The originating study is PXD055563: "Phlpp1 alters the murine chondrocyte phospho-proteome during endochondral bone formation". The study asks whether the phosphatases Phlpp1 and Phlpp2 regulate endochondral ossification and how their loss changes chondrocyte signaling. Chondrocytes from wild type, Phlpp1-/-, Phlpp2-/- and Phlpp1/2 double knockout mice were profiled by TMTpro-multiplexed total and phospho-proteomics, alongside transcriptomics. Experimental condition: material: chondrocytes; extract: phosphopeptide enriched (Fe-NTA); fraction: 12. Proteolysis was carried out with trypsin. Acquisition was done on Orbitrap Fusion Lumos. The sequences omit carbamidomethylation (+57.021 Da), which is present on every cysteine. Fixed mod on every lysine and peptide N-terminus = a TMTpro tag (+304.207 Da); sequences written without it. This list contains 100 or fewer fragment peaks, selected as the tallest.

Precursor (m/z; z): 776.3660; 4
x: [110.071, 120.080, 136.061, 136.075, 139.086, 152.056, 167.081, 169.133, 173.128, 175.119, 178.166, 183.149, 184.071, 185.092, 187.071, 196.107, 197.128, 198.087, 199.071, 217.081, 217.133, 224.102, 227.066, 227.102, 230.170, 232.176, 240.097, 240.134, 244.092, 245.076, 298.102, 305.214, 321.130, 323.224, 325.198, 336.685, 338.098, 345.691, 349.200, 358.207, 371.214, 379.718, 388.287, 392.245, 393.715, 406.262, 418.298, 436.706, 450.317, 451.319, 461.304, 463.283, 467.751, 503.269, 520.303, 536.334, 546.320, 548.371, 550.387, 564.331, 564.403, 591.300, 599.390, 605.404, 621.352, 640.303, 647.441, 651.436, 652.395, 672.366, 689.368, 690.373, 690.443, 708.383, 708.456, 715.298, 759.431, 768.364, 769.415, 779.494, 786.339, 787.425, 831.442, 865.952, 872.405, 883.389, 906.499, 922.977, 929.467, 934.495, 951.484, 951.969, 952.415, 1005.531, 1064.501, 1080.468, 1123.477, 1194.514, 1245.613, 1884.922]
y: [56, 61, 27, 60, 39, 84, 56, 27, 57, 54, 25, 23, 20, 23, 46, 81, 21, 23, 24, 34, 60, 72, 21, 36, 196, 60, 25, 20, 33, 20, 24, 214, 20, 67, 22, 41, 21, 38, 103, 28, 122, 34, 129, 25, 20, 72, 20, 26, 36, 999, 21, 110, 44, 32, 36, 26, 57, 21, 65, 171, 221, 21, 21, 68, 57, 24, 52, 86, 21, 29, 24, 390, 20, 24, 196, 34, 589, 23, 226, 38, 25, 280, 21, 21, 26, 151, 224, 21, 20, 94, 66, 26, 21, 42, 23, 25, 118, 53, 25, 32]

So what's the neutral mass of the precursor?
Neutral mass: 3101.435 Da; formula: (m/z − 1.00728) × 4.

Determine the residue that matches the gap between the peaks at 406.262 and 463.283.
Between the peaks lies a gap of 57.021, matching glycine (G), for which the residue mass is 57.021.

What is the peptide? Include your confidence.
  TGTGS(+79.97)PFAGNS(+79.97)PAREGEQDAGSLK - secure, 99%

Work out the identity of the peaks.
451.319 -> y1 | 690.373 -> b5-98 | 787.425 -> b6-98 | 564.403 -> y2 | 305.214 -> whole tag | 708.456 -> y4 | 564.331 -> b3 | 883.389 -> b14^2 | 463.283 -> b2 | 934.495 -> b7-98 | 651.436 -> y3 | 406.262 -> b1 | 951.484 -> y16-98^2 | 120.080 -> Imm-F | 621.352 -> b4 | 546.320 -> b3-18 | 187.071 -> internal EG | 1005.531 -> b8-98 | 779.494 -> y5 | 244.092 -> internal QD | 536.334 -> a3 | 640.303 -> internal PAREGE | 325.198 -> internal PAR | 865.952 -> y14-98^2 | 831.442 -> y13^2 | 922.977 -> y15-98^2 | 690.443 -> y4-18

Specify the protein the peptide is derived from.
Zinc finger CCCH domain-containing protein 4 (Zc3h4, Q6ZPZ3), residues 1266 to 1289.

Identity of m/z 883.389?
m/z 883.389 = b14^2; the first 14 residues (TGTGSPFAGNSPAR), charge 2+.

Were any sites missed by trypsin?
1; cleavage was missed after R14.

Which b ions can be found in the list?
b1, b2, b3, b4 and b14.